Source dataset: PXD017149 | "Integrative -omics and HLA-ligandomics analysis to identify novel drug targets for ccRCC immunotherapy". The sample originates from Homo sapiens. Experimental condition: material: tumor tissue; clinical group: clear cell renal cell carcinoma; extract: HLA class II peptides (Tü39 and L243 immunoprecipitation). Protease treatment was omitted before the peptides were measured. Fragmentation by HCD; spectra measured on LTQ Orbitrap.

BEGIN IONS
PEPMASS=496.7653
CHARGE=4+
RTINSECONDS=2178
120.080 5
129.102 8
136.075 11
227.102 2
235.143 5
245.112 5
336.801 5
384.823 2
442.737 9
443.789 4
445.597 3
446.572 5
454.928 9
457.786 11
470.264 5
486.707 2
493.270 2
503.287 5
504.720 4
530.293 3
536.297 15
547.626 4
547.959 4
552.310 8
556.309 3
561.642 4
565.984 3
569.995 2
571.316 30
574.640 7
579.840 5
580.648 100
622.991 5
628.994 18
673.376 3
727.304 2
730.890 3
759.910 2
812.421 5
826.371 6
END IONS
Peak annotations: 245.112: y2 +PE, 579.840: y10²⁺, 536.297: y13³⁺ +YRE, 574.640: y14³⁺ +D, 628.994: y15³⁺ +Y, 826.371: b6, 446.572: b10³⁺, 561.642: b13³⁺ +VVF, 580.648: b14³⁺ +G, 227.102: y2-H2O, 759.910: b12-NH3²⁺, 235.143: a2, 120.080: imm(F), 136.075: imm(Y)
Proposed sequence: VYDYREKRARVVFGPE
Estimated confidence: strong, 90%
Next best: none
PTMs: none | Precursor mass error: -0.3 ppm | Matched intensity: 56% | Bonds covered: 7 of 15 | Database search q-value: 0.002 | From protein: Major vault protein (MVP, Q14764) | Protein positions: 470-485 | Species: Homo sapiens | Measured neutral mass: 1983.032 Da | Order not shown by the fragments: Y4-E6, K7-R10, V11-F13, P15-E16